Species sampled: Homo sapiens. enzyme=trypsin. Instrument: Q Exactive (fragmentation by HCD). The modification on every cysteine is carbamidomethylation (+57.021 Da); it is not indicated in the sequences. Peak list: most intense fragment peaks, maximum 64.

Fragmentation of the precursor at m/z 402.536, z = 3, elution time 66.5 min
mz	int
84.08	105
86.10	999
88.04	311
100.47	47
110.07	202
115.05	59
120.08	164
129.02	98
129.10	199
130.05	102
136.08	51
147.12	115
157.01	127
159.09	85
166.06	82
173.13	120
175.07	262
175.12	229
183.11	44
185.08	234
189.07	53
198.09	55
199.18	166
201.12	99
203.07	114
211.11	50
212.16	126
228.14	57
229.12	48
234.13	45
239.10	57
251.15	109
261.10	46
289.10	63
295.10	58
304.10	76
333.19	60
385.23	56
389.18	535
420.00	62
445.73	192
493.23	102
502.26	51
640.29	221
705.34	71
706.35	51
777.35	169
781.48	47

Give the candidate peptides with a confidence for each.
{"DSLIHFCWK": 0.99}

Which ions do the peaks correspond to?
immonium K-17 84.08; immonium L/I 86.10; a(1) 88.04; immonium H 110.07; immonium F 120.08; y(1)-18 129.10; y(1) 147.12; immonium W 159.09; int(SL-28) 173.13; a(2) 175.07; int(SL-18) 183.11; int(SL) 201.12; b(2) 203.07; int(IH) 251.15; y(2) 333.19; y(5)^2 389.18; y(6)^2 445.73; y(3) 493.23; y(7)^2 502.26; y(4) 640.29; y(5) 777.35

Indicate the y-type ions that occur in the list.
y1, y2, y3, y4, y5, y6 and y7.

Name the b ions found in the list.
b2.

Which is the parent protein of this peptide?
Proteasomal ubiquitin receptor ADRM1 (ADRM1, Q16186), residues 54 to 62.

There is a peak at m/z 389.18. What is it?
Assignment for m/z 389.18: y(5)^2, i.e. the last 5 residues (HFCWK), charge 2+.